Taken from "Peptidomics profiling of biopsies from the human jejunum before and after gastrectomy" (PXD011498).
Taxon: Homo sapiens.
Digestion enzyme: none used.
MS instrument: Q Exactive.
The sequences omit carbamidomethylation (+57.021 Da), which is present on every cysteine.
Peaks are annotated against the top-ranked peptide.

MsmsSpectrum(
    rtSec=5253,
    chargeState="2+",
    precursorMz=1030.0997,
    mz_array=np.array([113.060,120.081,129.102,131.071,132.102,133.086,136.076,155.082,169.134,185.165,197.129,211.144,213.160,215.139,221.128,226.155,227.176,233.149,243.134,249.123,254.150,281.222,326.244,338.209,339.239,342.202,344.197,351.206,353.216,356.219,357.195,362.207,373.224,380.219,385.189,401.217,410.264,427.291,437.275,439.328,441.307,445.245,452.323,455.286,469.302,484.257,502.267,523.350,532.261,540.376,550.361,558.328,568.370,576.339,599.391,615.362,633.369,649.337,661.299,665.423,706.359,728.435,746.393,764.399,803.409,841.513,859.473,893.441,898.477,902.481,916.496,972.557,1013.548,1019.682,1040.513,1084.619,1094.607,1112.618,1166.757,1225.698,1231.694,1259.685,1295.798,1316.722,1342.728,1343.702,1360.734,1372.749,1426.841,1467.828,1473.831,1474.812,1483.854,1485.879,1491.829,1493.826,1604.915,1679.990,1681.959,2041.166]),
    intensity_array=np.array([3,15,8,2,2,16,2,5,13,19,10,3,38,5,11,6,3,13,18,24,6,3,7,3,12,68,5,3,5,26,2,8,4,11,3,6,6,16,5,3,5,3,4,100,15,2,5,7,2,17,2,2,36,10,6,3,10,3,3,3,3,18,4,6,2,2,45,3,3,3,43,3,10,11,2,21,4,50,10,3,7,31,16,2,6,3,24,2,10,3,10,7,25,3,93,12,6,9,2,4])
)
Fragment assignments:
imm. F 120.081
y1 132.102
GP internal 155.082
PV-CO internal 169.134
a2 185.165
PV internal 197.129
IP internal 211.144
b2 213.160
y2-H2O 215.139
FT-CO internal 221.128
LI internal 227.176
y2 233.149
LE internal 243.134
FT internal 249.123
GPV internal 254.150
LEL-H2O internal 338.209
PLK internal 339.239
b3 342.202
PVF internal 344.197
LEL internal 356.219
y3-H2O 362.207
y3 380.219
MGPV internal 385.189
GPVF internal 401.217
a4 427.291
b4-H2O 437.275
PVFT internal 445.245
IPLK internal 452.323
b4 455.286
LELI internal 469.302
a5 540.376
b5-H2O 550.361
y5-H2O 558.328
b5 568.370
y5 576.339
PLKIF internal 599.391
b6 665.423
PLKIFE internal 728.435
y7-H2O 746.393
y7 764.399
y8 893.441
b9 1019.682
y9 1040.513
b10 1166.757
b11 1295.798
b12 1426.841
y13-H2O 1473.831
y13-NH3 1474.812
b13 1483.854
y13 1491.829
y14 1604.915
b15 1679.990
First choice: VLELIPLKIFEMGPVFTL [almost certain]
Modifications: none; Calculated mass: 2058.1839 Da; Error: +0.5 ppm; Intensity explained: 66%; Bonds covered: 13 of 17; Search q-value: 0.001; Protein match: Cytochrome c oxidase subunit 2 (MT-CO2, P00403); Protein's organism: Homo sapiens